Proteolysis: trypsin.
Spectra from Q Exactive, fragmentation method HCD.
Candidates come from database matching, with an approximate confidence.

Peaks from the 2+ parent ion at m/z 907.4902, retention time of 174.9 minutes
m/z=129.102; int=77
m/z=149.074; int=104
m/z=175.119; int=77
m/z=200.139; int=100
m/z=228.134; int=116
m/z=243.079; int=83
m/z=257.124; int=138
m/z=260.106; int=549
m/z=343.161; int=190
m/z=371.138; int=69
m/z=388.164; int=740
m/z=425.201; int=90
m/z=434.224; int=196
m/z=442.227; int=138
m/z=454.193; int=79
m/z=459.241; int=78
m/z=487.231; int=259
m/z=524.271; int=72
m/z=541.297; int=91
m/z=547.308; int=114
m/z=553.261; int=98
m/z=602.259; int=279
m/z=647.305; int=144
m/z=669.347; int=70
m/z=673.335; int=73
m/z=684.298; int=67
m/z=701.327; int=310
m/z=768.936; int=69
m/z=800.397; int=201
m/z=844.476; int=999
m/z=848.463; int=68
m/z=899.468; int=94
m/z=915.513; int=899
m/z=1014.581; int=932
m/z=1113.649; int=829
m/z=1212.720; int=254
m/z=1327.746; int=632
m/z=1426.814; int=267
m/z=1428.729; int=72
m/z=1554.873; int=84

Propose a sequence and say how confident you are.
MQNVEVVVAPSLLTEGK
Chance of being right: 99%

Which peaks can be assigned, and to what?
129.102 y1-H2O | 243.079 b2-NH3 | 260.106 b2 | 343.161 NVE internal | 434.224 y4 | 442.227 NVEV internal | 547.308 y5 | 602.259 b5 | 673.335 a6 | 684.298 b6-NH3 | 701.327 b6 | 768.936 y15-H2O++ | 800.397 b7 | 844.476 y8 | 899.468 b8 | 915.513 y9 | 1014.581 y10 | 1113.649 y11 | 1212.720 y12 | 1554.873 y15

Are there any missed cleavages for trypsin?
None were missed.